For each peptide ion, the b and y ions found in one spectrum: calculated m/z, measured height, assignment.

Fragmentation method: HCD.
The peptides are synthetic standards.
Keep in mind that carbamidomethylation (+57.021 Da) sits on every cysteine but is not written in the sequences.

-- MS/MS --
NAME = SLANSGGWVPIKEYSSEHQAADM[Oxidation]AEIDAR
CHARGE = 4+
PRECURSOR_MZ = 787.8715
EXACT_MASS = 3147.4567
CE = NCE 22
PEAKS
175.119	0.02 = y1
201.123	0.93 = b2
246.156	0.17 = y2
272.160	0.30 = b3
361.183	0.04 = y3
386.203	0.12 = b4
411.195	0.01 = y7^2
468.708	0.01 = y8^2
473.235	0.13 = b5
474.267	0.07 = y4
530.257	0.02 = b6
603.310	0.06 = y5
603.775	0.02 = y11^2
672.304	0.03 = y12^2
674.347	0.06 = y6
689.641	0.02 = y18^3
759.687	0.27 = y20^3
776.701	0.03 = b22^3
792.709	0.07 = y21^3
821.382	0.02 = y7
823.857	0.03 = y15^2
825.713	0.02 = b23^3
854.736	0.04 = y22^3
872.426	0.04 = b9
873.743	0.10 = y23^3
892.406	0.03 = b25^3
892.750	0.40 = y24^3
905.389	0.03 = y16^2
921.761	0.42 = y25^3
936.409	0.03 = y8
959.775	0.49 = y26^3
969.479	0.02 = b10
983.454	1.00 = y27^3
1007.446	0.04 = y9
1078.483	0.04 = y10
1139.026	0.05 = y20^2

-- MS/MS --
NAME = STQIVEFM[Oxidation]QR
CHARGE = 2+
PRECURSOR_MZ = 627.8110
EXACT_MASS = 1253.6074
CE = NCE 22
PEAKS
175.119	0.04 = y1
189.087	0.07 = b2
303.178	0.07 = y2
317.146	0.44 = b3
413.200	0.03 = y6^2
430.230	0.48 = b4
450.213	0.14 = y3
469.742	0.01 = y7^2
529.298	0.22 = b5
533.771	0.36 = y8^2
584.295	0.04 = y9^2
597.281	0.33 = y4
658.341	0.08 = b6
726.324	0.73 = y5
805.409	0.03 = b7
825.392	1.00 = y6
938.476	0.44 = y7
952.444	0.02 = b8
1066.535	0.08 = y8
1080.503	0.01 = b9

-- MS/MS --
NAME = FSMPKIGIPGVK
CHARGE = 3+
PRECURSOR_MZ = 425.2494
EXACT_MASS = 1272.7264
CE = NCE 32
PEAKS
147.113	0.18 = y1
200.631	0.12 = y4^2
235.108	0.12 = b2
246.181	0.07 = y2
303.203	0.10 = y3
342.226	0.01 = y7^2
400.255	1.00 = y4
406.274	0.12 = y8^2
454.800	0.54 = y9^2
513.340	0.04 = y5
520.320	0.06 = y10^2
563.836	0.09 = y11^2
570.361	0.35 = y6
683.445	0.53 = y7
761.401	0.07 = b7
811.540	0.16 = y8
874.486	0.01 = b8
908.593	0.23 = y9

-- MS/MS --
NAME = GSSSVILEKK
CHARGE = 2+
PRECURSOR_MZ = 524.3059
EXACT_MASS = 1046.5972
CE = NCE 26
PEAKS
145.061	0.18 = b2
147.113	0.21 = y1
232.093	0.01 = b3
275.208	0.47 = y2
319.125	0.09 = b4
365.247	0.03 = y6^2
404.250	0.18 = y3
408.763	0.22 = y7^2
418.193	0.16 = b5
452.279	0.88 = y8^2
495.795	0.23 = y9^2
517.334	0.51 = y4
531.277	0.09 = b6
630.419	1.00 = y5
644.361	0.04 = b7
729.487	0.41 = y6
773.404	0.11 = b8
816.519	0.47 = y7
901.499	0.03 = b9
903.551	0.36 = y8

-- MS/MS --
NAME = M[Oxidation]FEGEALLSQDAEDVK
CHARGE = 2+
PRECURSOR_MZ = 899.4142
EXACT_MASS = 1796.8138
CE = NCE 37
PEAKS
147.113	0.32 = y1
246.181	0.57 = y2
295.111	1.00 = b2
361.208	0.37 = y3
424.154	0.62 = b3
481.175	0.04 = b4
490.251	0.22 = y4
561.288	0.47 = y5
610.218	0.13 = b5
676.315	0.31 = y6
681.255	0.04 = b6
804.373	0.12 = y7
891.405	0.69 = y8
1004.490	0.36 = y9
1117.573	0.23 = y10
1188.611	0.23 = y11
1374.675	0.16 = y13
1503.717	0.08 = y14

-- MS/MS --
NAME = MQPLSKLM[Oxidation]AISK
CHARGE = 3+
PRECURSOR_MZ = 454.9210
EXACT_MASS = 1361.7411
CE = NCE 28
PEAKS
147.113	0.04 = y1
234.145	0.08 = y2
260.106	0.24 = b2
339.696	0.01 = y6^2
347.229	0.02 = y3
357.159	0.01 = b3
403.744	0.01 = y7^2
418.266	0.02 = y4
447.260	0.08 = y8^2
473.248	0.01 = b8^2
503.802	0.09 = y9^2
552.328	1.00 = y10^2
565.301	0.03 = y5
565.309	0.03 = b10^2
678.385	0.05 = y6
806.480	0.03 = y7
893.512	0.14 = y8
1006.597	0.02 = y9

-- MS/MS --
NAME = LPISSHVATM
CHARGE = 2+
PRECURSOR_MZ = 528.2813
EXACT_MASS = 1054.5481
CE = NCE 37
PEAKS
150.058	0.85 = y1
211.144	0.88 = b2
251.106	1.00 = y2
318.179	0.24 = b6^2
322.143	0.04 = y3
324.228	0.04 = b3
367.713	0.13 = b7^2
403.232	0.05 = b8^2
411.260	0.05 = b4
471.739	0.29 = y9^2
498.292	0.04 = b5
558.270	0.19 = y5
635.351	0.47 = b6
645.302	0.09 = y6
732.334	0.54 = y7
734.420	0.12 = b7
805.457	0.08 = b8
845.419	0.36 = y8
942.471	0.21 = y9

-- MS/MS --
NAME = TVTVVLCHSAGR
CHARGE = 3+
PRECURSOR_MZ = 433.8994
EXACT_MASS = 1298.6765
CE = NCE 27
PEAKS
175.119	0.08 = y1
201.123	0.92 = b2
232.140	0.04 = y2
264.138	0.07 = y5^2
302.171	0.05 = b3
303.178	0.07 = y3
344.153	0.16 = y6^2
390.210	0.21 = y4
400.695	0.27 = y7^2
450.229	0.92 = y8^2
499.764	0.20 = y9^2
527.268	0.32 = y5
550.287	1.00 = y10^2
599.822	0.04 = y11^2
687.299	0.46 = y6
800.383	0.49 = y7
899.452	0.42 = y8

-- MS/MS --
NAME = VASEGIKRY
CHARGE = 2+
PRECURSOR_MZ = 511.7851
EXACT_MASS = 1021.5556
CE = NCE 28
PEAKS
171.113	0.34 = b2
182.081	0.03 = y1
258.145	0.09 = b3
318.695	0.03 = y5^2
338.182	0.07 = y2
383.216	0.05 = y6^2
387.187	0.03 = b4
421.248	0.12 = b8^2
426.732	1.00 = y7^2
444.209	0.02 = b5
462.251	0.81 = y8^2
466.277	0.11 = y3
579.361	0.04 = y4
636.383	0.38 = y5
765.425	0.14 = y6
852.457	0.80 = y7
923.495	0.18 = y8

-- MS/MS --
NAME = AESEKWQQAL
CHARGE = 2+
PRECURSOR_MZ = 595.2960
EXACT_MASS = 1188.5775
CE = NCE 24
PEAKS
132.102	0.19 = y1
201.087	0.80 = b2
203.139	0.55 = y2
288.119	0.10 = b3
331.198	0.21 = y3
417.162	0.11 = b4
430.201	0.08 = b7^2
459.256	0.06 = y4
494.230	0.77 = b8^2
495.256	0.15 = y8^2
529.749	1.00 = b9^2
545.257	0.09 = b5
559.777	0.03 = y9^2
645.336	0.07 = y5
731.336	0.10 = b6
773.430	0.11 = y6
859.394	0.36 = b7
902.473	0.07 = y7
987.453	0.41 = b8
989.505	0.56 = y8
1058.490	0.13 = b9
1118.548	0.01 = y9

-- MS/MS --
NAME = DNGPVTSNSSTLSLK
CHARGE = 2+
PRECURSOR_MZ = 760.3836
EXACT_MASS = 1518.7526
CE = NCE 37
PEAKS
147.113	0.24 = y1
230.077	0.27 = b2
260.197	0.18 = y2
287.099	0.14 = b3
347.229	0.49 = y3
384.151	0.04 = b4
460.313	0.22 = y4
483.220	0.02 = b5
561.361	0.18 = y5
584.267	0.02 = b6
617.338	0.05 = y12^2
648.393	0.15 = y6
735.425	0.23 = y7
849.468	0.27 = y8
936.500	0.61 = y9
1037.547	1.00 = y10
1136.616	0.17 = y11
1233.668	0.07 = y12
1290.690	0.03 = y13

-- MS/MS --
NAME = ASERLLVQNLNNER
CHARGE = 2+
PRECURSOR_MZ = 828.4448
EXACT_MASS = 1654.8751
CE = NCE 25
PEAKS
175.119	0.72 = y1
304.162	0.06 = y2
444.220	0.33 = b4
532.247	0.09 = y4
557.304	0.08 = b5
645.331	0.06 = y5
670.388	0.15 = b6
684.889	1.00 = y11^2
749.410	0.05 = y12^2
759.374	0.17 = y6
769.457	0.22 = b7
887.433	0.43 = y7
897.515	0.09 = b8
986.501	0.44 = y8
1011.558	0.16 = b9
1099.585	0.23 = y9
1124.642	0.15 = b10
1212.670	0.23 = y10
1238.685	0.07 = b11
1481.771	0.43 = b13